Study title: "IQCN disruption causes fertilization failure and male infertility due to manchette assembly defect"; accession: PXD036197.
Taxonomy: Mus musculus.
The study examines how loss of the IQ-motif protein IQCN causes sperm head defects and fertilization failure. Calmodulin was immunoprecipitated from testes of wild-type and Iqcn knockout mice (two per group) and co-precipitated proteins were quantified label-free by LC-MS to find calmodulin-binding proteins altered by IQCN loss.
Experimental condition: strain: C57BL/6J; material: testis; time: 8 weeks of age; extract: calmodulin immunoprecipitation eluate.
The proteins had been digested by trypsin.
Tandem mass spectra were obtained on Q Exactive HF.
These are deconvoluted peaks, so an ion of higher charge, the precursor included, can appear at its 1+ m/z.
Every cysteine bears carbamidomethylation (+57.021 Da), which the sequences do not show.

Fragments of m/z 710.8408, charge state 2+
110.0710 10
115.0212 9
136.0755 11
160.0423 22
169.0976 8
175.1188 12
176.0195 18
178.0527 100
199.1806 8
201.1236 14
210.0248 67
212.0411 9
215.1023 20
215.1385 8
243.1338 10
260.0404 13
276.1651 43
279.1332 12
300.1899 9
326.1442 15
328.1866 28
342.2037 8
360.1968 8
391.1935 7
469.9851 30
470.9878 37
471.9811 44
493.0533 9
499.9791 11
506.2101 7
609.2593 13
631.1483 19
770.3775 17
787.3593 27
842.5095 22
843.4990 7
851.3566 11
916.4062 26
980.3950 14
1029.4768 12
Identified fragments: {"y1 +R": 175.12, "y2 +T": 276.17, "y3 +D": 391.19, "y5 +AM(+15.99)": 609.26, "y7 +NQ": 851.36, "y8 +E": 980.40, "b2 +VD": 215.10, "b3 +I": 328.19, "y8-64": 916.41, "a3": 300.19, "int(DIL)": 342.20}
Best match: VDILENQAM(+15.99)DTR
Posterior probability: 99%
Molecular formula: C57H97N17O23S
Theoretical neutral mass: 1419.6664 Da
Error: +0.5 ppm
Matched intensity: 25%
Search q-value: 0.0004
From protein: Glutathione S-transferase Mu 2 (Gstm2, P15626)
Organism: Mus musculus
Observed mass: 1419.667 Da
Order taken from the database: V1-D2, N6-Q7, A8-M9